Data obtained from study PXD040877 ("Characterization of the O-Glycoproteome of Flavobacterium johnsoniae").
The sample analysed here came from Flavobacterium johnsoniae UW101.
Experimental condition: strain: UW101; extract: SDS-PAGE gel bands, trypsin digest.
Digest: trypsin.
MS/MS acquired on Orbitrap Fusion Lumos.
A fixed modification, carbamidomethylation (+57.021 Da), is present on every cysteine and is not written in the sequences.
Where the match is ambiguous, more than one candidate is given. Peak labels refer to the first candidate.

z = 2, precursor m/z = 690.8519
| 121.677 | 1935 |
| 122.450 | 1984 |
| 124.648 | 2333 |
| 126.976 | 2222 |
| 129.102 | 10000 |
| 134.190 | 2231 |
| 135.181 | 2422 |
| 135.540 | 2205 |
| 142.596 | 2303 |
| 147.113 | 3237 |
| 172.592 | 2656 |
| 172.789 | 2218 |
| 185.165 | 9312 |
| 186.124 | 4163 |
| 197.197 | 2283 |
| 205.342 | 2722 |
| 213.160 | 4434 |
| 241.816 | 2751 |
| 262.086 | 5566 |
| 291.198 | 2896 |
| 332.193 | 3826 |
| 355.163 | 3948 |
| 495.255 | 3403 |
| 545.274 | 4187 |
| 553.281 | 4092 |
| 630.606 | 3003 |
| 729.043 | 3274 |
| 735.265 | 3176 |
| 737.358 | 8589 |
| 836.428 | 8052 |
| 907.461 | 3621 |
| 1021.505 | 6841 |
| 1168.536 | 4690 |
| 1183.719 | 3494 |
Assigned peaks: y1-18 129.10, y1 147.11, a2 185.17, b2 213.16, internal M[Oxidation]N 262.09, y3 332.19, y4 495.26, b5 545.27, y6 737.36, y7 836.43, y8 907.46, y9 1021.51, y10 1168.54
Peptide candidates:
1. LVM[Oxidation]NAVNQYGQK, 0.99
Formula: C59H97N17O19S; Share of listed intensity explained: 57%; Bond coverage: 8 of 11; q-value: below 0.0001; Protein match: Candidate dextranase Glycoside hydrolase family 66 (Fjoh_4431, A5FBI2); Residues: 331-342; Protein's organism: Flavobacterium johnsoniae; Neutral mass: 1379.689 Da